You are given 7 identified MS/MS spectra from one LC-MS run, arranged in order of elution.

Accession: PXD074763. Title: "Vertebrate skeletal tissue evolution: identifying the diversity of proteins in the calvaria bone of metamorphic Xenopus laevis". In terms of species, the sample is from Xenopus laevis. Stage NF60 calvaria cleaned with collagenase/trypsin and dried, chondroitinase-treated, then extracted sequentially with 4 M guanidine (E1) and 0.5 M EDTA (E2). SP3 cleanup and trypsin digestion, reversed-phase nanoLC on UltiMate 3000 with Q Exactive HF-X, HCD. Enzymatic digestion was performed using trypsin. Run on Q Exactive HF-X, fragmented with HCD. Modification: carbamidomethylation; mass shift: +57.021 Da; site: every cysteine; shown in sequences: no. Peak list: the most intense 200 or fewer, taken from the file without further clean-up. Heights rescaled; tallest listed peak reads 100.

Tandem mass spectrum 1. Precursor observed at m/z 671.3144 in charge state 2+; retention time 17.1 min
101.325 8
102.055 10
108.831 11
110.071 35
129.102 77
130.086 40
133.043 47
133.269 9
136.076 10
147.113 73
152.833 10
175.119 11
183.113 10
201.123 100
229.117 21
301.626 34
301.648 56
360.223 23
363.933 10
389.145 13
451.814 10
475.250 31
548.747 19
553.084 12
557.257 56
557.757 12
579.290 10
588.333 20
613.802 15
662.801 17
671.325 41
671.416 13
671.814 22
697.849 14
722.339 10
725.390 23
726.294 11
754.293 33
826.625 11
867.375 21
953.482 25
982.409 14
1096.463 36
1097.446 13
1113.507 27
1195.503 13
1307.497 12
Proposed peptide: DLCNNHIDNVK
Probability correct: 0.99
Bond coverage: 8 of 10 | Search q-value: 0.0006
Peak labels:
- H immonium, 110.071
- y1-H2O, 129.102
- y1-NH3, 130.086
- C(cam) immonium, 133.043
- y1, 147.113
- a2, 201.123
- b2, 229.117
- y3, 360.223
- b3, 389.145
- y4, 475.250
- y9-NH3^2+, 548.747
- y9^2+, 557.257
- y9^2+ 13C, 557.757
- y5, 588.333
- y10^2+, 613.802
- parent-NH3^2+, 662.801
- y6, 725.390
- a6, 726.294
- b6, 754.293
- b7, 867.375
- y8, 953.482
- b8, 982.409
- y9, 1113.507
- b10, 1195.503

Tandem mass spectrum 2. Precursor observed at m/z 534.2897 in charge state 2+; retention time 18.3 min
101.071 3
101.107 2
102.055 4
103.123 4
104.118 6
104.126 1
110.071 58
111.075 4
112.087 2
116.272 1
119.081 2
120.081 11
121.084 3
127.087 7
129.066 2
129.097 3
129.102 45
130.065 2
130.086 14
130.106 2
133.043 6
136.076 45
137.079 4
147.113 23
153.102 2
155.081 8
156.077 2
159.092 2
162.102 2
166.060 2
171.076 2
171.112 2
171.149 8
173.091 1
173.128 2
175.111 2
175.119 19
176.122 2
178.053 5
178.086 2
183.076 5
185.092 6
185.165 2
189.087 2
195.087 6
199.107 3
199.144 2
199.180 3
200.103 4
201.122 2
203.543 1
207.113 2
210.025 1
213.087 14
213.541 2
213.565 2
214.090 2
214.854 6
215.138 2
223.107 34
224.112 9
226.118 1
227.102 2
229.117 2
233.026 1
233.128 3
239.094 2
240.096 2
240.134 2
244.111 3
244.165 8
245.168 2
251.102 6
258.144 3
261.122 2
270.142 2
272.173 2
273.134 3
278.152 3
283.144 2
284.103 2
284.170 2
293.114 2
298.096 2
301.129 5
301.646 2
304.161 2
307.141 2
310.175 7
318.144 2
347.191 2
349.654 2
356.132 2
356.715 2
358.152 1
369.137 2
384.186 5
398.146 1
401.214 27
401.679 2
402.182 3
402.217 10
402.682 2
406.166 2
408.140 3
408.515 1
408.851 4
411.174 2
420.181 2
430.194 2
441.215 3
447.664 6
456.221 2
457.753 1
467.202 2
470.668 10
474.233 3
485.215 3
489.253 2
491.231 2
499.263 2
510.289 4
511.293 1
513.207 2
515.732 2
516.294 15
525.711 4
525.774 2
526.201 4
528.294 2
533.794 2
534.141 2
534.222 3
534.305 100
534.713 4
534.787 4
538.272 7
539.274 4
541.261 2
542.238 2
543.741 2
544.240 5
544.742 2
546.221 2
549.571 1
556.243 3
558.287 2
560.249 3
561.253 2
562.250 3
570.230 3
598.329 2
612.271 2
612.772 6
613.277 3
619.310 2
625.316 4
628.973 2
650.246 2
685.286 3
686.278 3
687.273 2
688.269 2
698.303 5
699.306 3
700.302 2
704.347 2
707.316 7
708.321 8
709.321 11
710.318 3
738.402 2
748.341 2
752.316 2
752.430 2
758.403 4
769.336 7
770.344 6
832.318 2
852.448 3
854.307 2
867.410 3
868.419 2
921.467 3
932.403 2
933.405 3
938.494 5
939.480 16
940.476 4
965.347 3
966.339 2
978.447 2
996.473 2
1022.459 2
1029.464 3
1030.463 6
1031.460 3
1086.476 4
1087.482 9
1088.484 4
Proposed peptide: KSNLDSLYK
Probability correct: 0.99
Bond coverage: 7 of 8 | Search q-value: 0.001
Peak labels:
- a1, 101.107
- y1-H2O, 129.102
- y1-NH3, 130.086
- y1-H2O 13C, 130.106
- Y immonium, 136.076
- Y immonium 13C, 137.079
- y1, 147.113
- b2-NH3, 199.107
- y5-H2O^2+, 304.161
- y2, 310.175
- y4, 510.289
- y4 13C, 511.293
- parent-NH3^2+, 525.774
- b5-NH3, 541.261
- b5, 558.287
- y5, 625.316
- y6, 738.402
- b7, 758.403
- y7, 852.448
- b8, 921.467
- y8, 939.480
- y8 13C, 940.476

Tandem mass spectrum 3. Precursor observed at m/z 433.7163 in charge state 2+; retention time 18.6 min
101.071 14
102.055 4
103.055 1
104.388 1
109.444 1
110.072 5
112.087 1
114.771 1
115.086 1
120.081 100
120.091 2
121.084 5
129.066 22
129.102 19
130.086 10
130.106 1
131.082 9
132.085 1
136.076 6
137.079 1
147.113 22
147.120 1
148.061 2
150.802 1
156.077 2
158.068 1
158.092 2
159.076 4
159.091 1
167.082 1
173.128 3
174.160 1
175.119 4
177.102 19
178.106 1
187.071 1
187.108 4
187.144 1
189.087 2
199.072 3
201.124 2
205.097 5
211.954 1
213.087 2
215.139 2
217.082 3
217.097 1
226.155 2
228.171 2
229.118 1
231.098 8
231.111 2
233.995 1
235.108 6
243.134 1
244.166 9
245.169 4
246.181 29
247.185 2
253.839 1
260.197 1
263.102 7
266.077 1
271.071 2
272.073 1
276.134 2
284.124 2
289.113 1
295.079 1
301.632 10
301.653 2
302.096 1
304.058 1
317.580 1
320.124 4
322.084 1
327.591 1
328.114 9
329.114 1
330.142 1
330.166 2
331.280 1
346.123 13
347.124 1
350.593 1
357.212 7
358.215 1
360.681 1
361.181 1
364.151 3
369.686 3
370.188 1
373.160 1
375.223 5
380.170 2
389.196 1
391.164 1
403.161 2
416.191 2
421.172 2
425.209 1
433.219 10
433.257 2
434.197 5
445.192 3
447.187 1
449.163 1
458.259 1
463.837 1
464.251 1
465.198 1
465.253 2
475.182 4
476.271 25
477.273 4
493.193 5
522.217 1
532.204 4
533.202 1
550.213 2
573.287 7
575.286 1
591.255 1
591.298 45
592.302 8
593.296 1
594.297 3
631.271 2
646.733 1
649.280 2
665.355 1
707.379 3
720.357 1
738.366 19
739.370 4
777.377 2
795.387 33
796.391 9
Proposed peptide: AGFDTEVK
Probability correct: 0.99
Bond coverage: 7 of 7 | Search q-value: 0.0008 | Protein's organism: Xenopus laevis
Peak labels:
- a2, 101.071
- E immonium, 102.055
- F immonium, 120.081
- F immonium 13C, 121.084
- b2, 129.066
- y1-H2O, 129.102
- y1-NH3, 130.086
- y1-H2O 13C, 130.106
- y1, 147.113
- internal GF-CO, 177.102
- internal GF-CO 13C, 178.106
- internal DT-CO, 189.087
- internal DT-H2O, 199.072
- internal EV-CO, 201.124
- internal GF, 205.097
- internal TE-H2O, 213.087
- internal DT, 217.082
- y2-H2O, 228.171
- internal EV, 229.118
- internal TE, 231.098
- internal FD-CO, 235.108
- y2, 246.181
- y2 13C, 247.185
- internal FD, 263.102
- b3, 276.134
- internal GFD, 320.124
- internal DTE-H2O, 328.114
- internal DTE-H2O 13C, 329.114
- internal TEV, 330.166
- internal DTE, 346.123
- internal DTE 13C, 347.124
- y3-H2O, 357.212
- y3-H2O 13C, 358.215
- y6-H2O^2+, 360.681
- y6-H2O^2+ 13C, 361.181
- internal FDT, 364.151
- y6^2+, 369.686
- y6^2+ 13C, 370.188
- y3, 375.223
- y7-H2O^2+, 389.196
- b4, 391.164
- internal GFDT, 421.172
- internal DTEV, 445.192
- y4-H2O, 458.259
- y4, 476.271
- y4 13C, 477.273
- internal FDTE, 493.193
- y5-H2O, 573.287
- y5, 591.298
- y5 13C, 592.302
- y6-H2O, 720.357
- y6, 738.366
- y6 13C, 739.370
- y7-H2O, 777.377
- y7, 795.387
- y7 13C, 796.391

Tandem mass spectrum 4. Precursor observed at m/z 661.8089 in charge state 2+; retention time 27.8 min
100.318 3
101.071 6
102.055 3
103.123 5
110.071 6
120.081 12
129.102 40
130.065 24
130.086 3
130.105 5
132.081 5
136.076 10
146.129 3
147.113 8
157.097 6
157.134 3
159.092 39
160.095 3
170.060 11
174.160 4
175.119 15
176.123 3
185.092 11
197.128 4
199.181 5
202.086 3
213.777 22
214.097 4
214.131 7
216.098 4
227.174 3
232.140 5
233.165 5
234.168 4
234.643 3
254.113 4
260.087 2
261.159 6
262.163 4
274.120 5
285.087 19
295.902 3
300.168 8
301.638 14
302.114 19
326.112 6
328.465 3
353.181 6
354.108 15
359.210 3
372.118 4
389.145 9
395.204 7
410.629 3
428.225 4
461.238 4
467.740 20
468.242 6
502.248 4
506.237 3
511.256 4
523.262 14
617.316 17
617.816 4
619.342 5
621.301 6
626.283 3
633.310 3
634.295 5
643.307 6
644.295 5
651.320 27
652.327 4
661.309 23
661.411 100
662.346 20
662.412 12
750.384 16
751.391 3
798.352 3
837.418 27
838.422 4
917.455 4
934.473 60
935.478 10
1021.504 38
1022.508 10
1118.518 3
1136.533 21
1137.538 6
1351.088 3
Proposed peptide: WDSPSVQQYGR
Probability correct: 0.99
Bond coverage: 10 of 10 | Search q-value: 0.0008 | Protein's organism: Xenopus laevis
Peak labels:
- Q immonium, 101.071
- Y immonium, 136.076
- internal SP-CO, 157.097
- W immonium, 159.092
- W immonium 13C, 160.095
- y1, 175.119
- y1 13C, 176.123
- internal SP, 185.092
- y2-H2O, 214.131
- y2, 232.140
- a2, 274.120
- b2, 302.114
- b3, 389.145
- y3, 395.204
- y8^2+, 467.740
- y8^2+ 13C, 468.242
- y9-H2O^2+, 502.248
- y4-NH3, 506.237
- y9^2+, 511.256
- y4, 523.262
- y5-NH3, 634.295
- y5, 651.320
- y5 13C, 652.327
- y6, 750.384
- y6 13C, 751.391
- y7, 837.418
- y7 13C, 838.422
- y8-NH3, 917.455
- y8, 934.473
- y8 13C, 935.478
- y9, 1021.504
- y9 13C, 1022.508
- y10-H2O, 1118.518
- y10, 1136.533
- y10 13C, 1137.538

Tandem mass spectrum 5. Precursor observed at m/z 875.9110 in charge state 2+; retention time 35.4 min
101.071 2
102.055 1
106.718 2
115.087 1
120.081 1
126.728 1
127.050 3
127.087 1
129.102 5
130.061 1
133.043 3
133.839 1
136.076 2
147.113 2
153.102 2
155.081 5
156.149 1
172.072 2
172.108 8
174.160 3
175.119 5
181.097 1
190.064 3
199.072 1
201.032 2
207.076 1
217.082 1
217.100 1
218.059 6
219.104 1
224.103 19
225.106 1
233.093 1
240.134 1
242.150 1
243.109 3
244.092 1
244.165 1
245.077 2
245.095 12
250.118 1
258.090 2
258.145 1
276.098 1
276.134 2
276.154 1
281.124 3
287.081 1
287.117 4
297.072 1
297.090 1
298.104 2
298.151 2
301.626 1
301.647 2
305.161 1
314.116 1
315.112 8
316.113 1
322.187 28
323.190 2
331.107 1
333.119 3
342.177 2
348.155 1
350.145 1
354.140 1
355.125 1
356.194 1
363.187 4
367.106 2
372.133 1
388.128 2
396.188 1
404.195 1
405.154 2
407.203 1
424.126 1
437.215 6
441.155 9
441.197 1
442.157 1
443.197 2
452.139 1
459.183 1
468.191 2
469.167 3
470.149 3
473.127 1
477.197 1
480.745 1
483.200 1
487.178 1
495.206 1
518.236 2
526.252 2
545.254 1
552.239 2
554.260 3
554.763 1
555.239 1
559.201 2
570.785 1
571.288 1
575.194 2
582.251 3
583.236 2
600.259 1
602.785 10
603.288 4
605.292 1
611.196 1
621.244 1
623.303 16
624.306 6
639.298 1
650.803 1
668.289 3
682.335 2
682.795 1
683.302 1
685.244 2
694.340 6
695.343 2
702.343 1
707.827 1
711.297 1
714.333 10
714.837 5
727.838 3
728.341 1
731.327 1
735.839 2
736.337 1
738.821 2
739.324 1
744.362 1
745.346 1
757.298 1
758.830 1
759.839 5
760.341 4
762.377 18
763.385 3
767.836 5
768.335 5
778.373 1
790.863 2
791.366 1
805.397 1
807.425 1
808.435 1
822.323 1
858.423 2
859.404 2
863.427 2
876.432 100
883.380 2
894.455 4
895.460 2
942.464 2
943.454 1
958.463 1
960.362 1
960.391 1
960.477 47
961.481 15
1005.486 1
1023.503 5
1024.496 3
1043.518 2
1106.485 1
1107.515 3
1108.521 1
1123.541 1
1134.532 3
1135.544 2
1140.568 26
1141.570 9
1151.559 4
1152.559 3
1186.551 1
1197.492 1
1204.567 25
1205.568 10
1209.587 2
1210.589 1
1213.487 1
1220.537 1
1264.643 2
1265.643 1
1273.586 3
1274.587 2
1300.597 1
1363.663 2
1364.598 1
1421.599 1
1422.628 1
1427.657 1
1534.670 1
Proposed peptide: EN[Deamidated]AGNLQESLAPYSEK
Probability correct: 0.98
Bond coverage: 12 of 15 | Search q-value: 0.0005
Peak labels:
- Q immonium, 101.071
- a1, 102.055
- y1-H2O, 129.102
- Y immonium, 136.076
- y1, 147.113
- a2, 217.082
- b2, 245.077
- y2-H2O, 258.145
- y2, 276.154
- b3-H2O, 298.104
- b4-H2O, 355.125
- y3, 363.187
- a5, 459.183
- b5-H2O, 469.167
- b5-NH3, 470.149
- b5, 487.178
- y4, 526.252
- b6-H2O, 582.251
- b6-NH3, 583.236
- b6, 600.259
- y5-H2O, 605.292
- y5, 623.303
- y5 13C, 624.306
- y6, 694.340
- y6 13C, 695.343
- b7-NH3, 711.297
- y7, 807.425
- y7 13C, 808.435
- y8, 894.455
- y8 13C, 895.460
- y9-H2O, 1005.486
- y9, 1023.503
- y10-NH3, 1134.532
- y10-NH3 13C, 1135.544
- y10, 1151.559
- y10 13C, 1152.559
- y11, 1264.643
- y11 13C, 1265.643

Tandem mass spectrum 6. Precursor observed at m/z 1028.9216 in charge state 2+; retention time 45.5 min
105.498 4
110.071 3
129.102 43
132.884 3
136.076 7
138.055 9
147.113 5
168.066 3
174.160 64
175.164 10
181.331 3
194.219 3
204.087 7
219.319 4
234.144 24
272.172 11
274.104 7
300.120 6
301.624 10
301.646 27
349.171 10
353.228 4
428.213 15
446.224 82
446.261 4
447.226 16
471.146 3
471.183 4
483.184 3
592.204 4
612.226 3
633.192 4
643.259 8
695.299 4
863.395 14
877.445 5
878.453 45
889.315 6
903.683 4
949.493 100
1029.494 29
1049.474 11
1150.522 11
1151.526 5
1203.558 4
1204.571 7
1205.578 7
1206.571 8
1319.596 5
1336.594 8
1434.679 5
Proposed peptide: GASDCTEWTWGSCIPN[Deamidated]SK
Probability correct: 0.98
Bond coverage: 9 of 17 | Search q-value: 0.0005
Peak labels:
- y1-H2O, 129.102
- y1, 147.113
- y2, 234.144
- internal ASD, 274.104
- internal PN[Deamidated]S, 300.120
- y3, 349.171
- y4-H2O, 428.213
- y4, 446.224
- y4 13C, 447.226
- b6, 592.204
- y8, 863.395
- b8-H2O, 889.315
- y9, 1049.474
- y10, 1150.522
- y10 13C, 1151.526
- y11, 1336.594

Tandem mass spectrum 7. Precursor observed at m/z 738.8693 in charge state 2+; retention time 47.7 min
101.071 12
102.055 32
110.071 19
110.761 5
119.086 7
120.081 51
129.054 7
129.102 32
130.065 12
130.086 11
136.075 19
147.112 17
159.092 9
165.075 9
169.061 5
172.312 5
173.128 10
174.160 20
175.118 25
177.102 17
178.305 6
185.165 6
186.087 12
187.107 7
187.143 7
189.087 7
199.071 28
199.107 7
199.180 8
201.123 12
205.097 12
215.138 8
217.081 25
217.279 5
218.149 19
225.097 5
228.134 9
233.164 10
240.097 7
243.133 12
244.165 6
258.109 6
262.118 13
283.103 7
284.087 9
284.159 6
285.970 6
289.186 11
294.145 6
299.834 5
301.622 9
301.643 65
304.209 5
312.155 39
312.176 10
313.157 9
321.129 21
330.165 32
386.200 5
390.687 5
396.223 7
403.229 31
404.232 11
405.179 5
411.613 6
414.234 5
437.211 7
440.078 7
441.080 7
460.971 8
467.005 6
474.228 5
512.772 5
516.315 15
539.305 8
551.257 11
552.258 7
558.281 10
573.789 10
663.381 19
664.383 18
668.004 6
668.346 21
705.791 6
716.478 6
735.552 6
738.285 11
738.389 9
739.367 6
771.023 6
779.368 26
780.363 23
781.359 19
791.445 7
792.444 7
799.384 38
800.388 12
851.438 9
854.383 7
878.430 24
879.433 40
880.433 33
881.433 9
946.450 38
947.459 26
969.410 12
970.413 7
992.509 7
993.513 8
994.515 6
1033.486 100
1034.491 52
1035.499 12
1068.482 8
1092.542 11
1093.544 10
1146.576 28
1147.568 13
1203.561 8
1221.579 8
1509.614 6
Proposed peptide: ESLLSFMEQVHR with an M+1 precursor
Probability correct: 0.99
Bond coverage: 9 of 11 | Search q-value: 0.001
Peak labels:
- Q immonium, 101.071
- a1, 102.055
- H immonium, 110.071
- F immonium, 120.081
- y1, 175.118
- a2, 189.087
- b2-H2O, 199.071
- b2, 217.081
- b3-H2O, 312.155
- y2, 312.176
- b3-H2O 13C, 313.157
- b3, 330.165
- y4, 539.305
- y9^2+, 573.789
- y5, 668.346
- y6, 799.384
- y6 13C, 800.388
- y7, 946.450
- y7 13C, 947.459
- y8, 1033.486
- y8 13C, 1034.491
- y8 13C2, 1035.499
- y9, 1146.576